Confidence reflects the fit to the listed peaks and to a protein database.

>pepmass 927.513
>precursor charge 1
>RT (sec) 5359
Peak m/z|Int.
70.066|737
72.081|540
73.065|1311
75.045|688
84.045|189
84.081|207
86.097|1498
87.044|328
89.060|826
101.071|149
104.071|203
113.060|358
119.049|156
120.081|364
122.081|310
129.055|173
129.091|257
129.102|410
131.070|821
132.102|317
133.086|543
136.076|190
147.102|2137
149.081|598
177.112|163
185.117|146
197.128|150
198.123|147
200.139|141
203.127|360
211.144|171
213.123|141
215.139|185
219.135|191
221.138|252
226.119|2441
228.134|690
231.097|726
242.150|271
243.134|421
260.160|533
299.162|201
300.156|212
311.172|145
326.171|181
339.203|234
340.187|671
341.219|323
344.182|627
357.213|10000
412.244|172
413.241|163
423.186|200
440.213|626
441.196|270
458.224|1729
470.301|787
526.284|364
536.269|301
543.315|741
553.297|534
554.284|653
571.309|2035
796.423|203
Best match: TELNLPQL (firm, 99%)
Modifications: none | Calculated monoisotopic mass: 926.5073 Da | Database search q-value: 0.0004 | From protein: Prefoldin subunit 5 (PFDN5, Q99471) | Taxon: Homo sapiens
Labelled peaks: [(70.066, "immonium P"), (84.045, "immonium E-H2O"), (86.097, "immonium L/I"), (101.071, "immonium Q"), (132.102, "y1"), (198.123, "int(PQ-CO)"), (200.139, "int(LN-CO)"), (211.144, "int(LP)"), (215.139, "int(EL-CO)"), (226.119, "int(PQ)"), (228.134, "int(LN)"), (231.097, "b2"), (242.150, "y2-H2O"), (243.134, "int(EL)"), (260.160, "y2"), (339.203, "y3-H2O"), (341.219, "int(LNL)"), (344.182, "b3"), (357.213, "y3"), (440.213, "b4-H2O"), (441.196, "b4-NH3"), (458.224, "b4"), (470.301, "y4"), (543.315, "a5"), (553.297, "b5-H2O"), (554.284, "b5-NH3"), (571.309, "b5"), (796.423, "b7")]

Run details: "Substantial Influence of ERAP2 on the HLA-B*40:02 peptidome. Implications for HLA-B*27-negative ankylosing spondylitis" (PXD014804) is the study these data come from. The sample derives from Homo sapiens. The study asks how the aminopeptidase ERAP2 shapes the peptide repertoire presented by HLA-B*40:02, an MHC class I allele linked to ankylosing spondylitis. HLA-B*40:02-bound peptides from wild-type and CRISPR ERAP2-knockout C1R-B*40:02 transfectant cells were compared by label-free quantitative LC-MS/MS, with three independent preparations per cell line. Conditions of this sample: strain: HMy2.C1R transfected with HLA-B*40:02; material: B lymphoblastoid cells; extract: HLA class I-bound peptides (W6/32 immunoaffinity, acid elution). Enzyme field: none; sample not digested. Fragment spectra were generated by HCD and measured on Q Exactive.